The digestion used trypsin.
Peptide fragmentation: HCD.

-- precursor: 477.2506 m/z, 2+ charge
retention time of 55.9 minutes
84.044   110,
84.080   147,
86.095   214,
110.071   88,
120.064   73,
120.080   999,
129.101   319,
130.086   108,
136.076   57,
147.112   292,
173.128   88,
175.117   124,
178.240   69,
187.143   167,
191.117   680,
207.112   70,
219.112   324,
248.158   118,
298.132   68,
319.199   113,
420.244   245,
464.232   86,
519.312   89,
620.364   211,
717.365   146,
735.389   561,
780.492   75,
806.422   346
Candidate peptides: {"FADTVTATK": 0.99}
Chemical formula: C42H68N10O15
Theoretical neutral mass: 952.4866 Da
Bonds covered: 8 of 8
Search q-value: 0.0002
Neutral mass: 952.487 Da
Residues whose order the peaks leave open: none
Marked peaks:
m/z 147.112: y1 +K
m/z 248.158: y2 +T
m/z 319.199: y3 +A
m/z 420.244: y4 +T
m/z 519.312: y5 +V
m/z 620.364: y6 +T
m/z 735.389: y7 +D
m/z 806.422: y8 +A
m/z 219.112: b2 +FA
m/z 129.101: y1-H2O
m/z 130.086: y1-NH3
m/z 717.365: y7-H2O
m/z 191.117: a2
m/z 84.080: K-NH3 immonium
m/z 120.080: F immonium